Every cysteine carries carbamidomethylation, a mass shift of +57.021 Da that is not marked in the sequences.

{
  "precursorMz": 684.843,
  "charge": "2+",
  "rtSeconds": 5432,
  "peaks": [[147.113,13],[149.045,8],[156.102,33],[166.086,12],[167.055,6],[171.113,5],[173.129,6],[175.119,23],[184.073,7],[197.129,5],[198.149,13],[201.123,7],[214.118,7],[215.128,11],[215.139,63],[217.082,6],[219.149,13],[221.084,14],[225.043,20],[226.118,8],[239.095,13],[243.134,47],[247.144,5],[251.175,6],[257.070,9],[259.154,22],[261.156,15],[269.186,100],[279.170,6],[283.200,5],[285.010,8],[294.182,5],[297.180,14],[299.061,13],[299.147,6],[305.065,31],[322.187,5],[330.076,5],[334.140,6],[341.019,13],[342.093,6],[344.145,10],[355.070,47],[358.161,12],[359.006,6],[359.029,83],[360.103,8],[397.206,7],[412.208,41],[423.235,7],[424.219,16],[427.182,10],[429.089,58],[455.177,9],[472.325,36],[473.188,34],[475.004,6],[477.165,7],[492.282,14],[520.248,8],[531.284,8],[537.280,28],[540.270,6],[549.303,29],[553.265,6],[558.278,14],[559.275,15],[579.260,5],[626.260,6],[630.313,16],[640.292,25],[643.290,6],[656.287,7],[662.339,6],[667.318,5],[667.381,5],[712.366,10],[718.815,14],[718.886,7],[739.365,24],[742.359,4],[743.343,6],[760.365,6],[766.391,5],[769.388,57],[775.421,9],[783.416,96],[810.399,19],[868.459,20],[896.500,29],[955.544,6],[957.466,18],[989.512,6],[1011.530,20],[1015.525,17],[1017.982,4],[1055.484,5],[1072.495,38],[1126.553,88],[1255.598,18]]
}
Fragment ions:
| m/z | ion |
|---|---|
| 175.119 | y1 |
| 215.139 | a2 |
| 243.134 | b2 |
| 322.187 | y2 |
| 342.093 | EDD-H2O internal |
| 344.145 | DDI internal |
| 358.161 | b3 |
| 360.103 | EDD internal |
| 423.235 | y3 |
| 455.177 | b4-H2O |
| 473.188 | b4 |
| 520.248 | y4-NH3 |
| 537.280 | y4 |
| 766.391 | y6-NH3 |
| 783.416 | y6 |
| 896.500 | y7 |
| 1011.530 | y8 |
| 1126.553 | y9 |
| 1255.598 | y10 |
First choice: LEDDIVFNTFR, 99%
Modified residues: none
Theoretical neutral mass: 1367.6721 Da
Cleavages seen: 9 of 10
Protein's organism: Mus musculus
Observed mass: 1367.671 Da

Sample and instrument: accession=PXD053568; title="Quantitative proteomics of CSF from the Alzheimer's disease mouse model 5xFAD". Sample: Mus musculus. The sample: material: cerebrospinal fluid. Proteins were proteolysed with trypsin. Note that the data were acquired on Q Exactive HF with HCD fragmentation.